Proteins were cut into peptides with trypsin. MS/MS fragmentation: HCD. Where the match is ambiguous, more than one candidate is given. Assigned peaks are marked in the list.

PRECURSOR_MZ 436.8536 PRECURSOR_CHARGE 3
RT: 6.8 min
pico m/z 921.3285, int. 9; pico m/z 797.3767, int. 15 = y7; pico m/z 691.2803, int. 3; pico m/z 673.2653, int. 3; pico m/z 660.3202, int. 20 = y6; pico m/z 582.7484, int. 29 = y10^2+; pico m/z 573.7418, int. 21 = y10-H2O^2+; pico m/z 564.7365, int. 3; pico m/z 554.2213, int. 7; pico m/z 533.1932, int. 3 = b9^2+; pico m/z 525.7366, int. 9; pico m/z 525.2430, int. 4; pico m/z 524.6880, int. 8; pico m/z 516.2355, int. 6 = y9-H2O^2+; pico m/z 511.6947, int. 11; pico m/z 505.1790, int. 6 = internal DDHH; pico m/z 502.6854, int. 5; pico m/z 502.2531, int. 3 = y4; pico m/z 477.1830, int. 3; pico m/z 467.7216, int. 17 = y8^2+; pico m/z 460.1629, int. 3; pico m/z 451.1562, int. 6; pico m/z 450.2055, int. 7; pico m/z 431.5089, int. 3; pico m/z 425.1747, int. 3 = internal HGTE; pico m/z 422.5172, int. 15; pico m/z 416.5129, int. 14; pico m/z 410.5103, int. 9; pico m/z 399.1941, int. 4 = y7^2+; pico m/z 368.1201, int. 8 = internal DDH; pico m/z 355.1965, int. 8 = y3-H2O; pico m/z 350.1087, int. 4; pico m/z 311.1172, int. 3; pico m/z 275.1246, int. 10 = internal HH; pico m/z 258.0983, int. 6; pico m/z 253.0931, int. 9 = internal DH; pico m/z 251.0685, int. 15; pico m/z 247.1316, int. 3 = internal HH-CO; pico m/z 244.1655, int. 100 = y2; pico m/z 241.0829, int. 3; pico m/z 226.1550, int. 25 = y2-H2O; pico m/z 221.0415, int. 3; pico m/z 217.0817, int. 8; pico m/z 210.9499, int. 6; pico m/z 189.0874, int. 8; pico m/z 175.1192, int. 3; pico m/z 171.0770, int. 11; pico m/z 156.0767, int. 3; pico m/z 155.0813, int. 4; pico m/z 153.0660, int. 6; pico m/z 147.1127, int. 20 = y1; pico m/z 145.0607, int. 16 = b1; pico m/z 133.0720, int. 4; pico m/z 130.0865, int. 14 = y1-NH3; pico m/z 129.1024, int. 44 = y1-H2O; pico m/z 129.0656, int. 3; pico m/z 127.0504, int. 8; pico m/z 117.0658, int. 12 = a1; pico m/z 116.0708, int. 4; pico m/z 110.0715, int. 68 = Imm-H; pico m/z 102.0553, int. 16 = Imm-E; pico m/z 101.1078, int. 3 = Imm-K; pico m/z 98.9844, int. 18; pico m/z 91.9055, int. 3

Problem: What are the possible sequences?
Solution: (carb)-TDDHHGTEEPK 0.99

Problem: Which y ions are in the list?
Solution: y1, y2, y4, y6, y7, y8 and y10.

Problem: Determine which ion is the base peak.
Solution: m/z 244.1655 is y2: the last 2 residues (PK), charge 1+.